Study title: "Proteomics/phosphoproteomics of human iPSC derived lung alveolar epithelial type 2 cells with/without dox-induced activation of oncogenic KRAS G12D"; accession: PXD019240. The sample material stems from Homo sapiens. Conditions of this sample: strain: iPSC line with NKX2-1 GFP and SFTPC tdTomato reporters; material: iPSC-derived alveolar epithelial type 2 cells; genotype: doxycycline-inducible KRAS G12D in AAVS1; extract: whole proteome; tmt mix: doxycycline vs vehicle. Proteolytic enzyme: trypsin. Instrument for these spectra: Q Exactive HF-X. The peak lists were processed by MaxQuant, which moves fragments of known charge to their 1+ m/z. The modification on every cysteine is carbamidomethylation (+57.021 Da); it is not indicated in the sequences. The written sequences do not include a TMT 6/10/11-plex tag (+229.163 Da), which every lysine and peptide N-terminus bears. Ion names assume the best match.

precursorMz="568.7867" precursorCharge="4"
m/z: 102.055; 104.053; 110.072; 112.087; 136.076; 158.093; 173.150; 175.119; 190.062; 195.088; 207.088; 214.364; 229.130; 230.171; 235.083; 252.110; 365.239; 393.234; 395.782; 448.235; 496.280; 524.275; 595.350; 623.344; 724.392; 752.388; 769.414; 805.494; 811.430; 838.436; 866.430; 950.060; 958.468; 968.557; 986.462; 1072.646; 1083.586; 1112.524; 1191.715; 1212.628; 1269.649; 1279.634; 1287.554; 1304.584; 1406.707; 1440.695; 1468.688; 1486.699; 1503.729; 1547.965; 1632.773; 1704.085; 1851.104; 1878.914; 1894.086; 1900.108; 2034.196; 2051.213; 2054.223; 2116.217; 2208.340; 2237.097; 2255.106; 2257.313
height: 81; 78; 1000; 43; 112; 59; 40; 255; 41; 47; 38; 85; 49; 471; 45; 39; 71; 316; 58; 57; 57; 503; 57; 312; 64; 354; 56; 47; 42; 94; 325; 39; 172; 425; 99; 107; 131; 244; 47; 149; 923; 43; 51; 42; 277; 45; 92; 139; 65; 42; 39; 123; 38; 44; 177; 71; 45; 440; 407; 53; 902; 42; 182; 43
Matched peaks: y1 (175.12); y4 (448.24); y5 (805.49); y6 (968.56); y7 (1083.59); y8 (1212.63); y9 (1269.65); y10 (1406.71); b1 (393.23); b2 (524.28); b3 (623.34); b4 (752.39); b5 (866.43); b9 (1304.58); y1-NH3 (158.09); y2-NH3 (229.13); y11-NH3 (1503.73); y12-NH3 (1632.77); b6-NH3 (986.46); b9-NH3 (1287.55); b12-NH3 (1878.91); a1 (365.24); a2 (496.28); a3 (595.35); a4 (724.39); a5 (838.44); int. HG (195.09); int. NH (252.11); imm. E (102.06); imm. M (104.05); imm. H (110.07); imm. R-NH3 (112.09); imm. Y (136.08); whole tag (230.17)
Putative peptide: YMVENHGEDYKAMAR [near certain]
Molecular formula: C93[13C]8H156N24[15N]2O29S2 | Calculated monoisotopic mass: 2271.1182 Da | Protein: Nucleolar protein 16 (NOP16, Q9Y3C1) | Protein positions: 121-135